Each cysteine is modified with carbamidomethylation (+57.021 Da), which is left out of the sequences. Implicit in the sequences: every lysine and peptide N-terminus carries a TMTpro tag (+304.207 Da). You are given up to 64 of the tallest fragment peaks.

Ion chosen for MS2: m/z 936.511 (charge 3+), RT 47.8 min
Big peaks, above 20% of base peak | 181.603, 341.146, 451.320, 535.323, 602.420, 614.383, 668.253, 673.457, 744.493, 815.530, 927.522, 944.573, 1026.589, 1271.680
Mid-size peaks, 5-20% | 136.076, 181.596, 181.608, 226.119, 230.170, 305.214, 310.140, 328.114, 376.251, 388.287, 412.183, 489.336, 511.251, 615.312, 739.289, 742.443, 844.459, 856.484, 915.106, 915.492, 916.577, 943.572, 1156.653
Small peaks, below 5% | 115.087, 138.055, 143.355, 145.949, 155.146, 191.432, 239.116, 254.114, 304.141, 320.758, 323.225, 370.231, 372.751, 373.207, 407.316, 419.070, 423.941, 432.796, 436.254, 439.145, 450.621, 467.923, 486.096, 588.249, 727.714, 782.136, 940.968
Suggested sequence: ALLAAAEPDDPQDAVVANQYK (confident, 99%)
Chemical formula: C112[13C]14H201N27[15N]4O40; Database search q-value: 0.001; Protein's organism: Mus musculus; Order taken from the database: P8-D9, P11-V15
Ion assignments: 136.076 -> immonium Y, 226.119 -> int(PQ), 305.214 -> cleaved tag, 328.114 -> int(PDD), 341.146 -> int(DPQ), 376.251 -> b1, 412.183 -> int(PQDA), 451.320 -> y1, 489.336 -> b2, 511.251 -> int(PQDAV), 602.420 -> b3, 614.383 -> y2, 668.253 -> int(PDDPQD), 673.457 -> b4, 742.443 -> y3, 744.493 -> b5, 815.530 -> b6, 856.484 -> y4, 916.577 -> a7, 927.522 -> y5, 944.573 -> b7, 1026.589 -> y6, 1156.653 -> b9, 1271.680 -> b10

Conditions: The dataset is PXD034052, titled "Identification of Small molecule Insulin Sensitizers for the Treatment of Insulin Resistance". The sample was taken from Mus musculus. Sample details: multiplex: pooled TMTpro-16plex channels of mixed experimental conditions. Digestion: trypsin. Note that the data were acquired on Orbitrap Eclipse with HCD fragmentation.